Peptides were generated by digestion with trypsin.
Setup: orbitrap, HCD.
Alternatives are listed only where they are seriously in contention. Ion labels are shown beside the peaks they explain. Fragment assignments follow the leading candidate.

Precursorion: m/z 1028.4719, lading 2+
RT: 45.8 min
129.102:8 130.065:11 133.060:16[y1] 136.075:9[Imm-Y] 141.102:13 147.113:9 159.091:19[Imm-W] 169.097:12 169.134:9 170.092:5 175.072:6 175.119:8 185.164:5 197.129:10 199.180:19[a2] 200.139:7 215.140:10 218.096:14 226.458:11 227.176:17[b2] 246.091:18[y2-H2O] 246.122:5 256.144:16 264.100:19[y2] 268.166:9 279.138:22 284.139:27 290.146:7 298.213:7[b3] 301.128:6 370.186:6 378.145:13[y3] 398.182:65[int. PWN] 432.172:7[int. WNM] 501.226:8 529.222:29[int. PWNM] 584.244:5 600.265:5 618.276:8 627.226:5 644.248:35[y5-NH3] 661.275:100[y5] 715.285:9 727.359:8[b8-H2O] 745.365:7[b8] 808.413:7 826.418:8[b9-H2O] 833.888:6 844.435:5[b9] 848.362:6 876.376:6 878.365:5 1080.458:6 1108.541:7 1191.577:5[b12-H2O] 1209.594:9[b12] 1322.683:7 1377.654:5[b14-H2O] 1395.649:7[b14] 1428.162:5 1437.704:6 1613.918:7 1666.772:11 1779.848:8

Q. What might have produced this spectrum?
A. LIASTGDSVTTYGEPWNMN, 99%

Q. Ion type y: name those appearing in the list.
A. y1, y2, y3 and y5.

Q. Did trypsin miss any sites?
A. Missed cleavages: none.

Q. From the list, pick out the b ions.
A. b2, b3, b8, b9, b12 and b14.

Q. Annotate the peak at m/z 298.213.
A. The ion b3 accounts for m/z 298.213: the first 3 residues (LIA), charge 1+.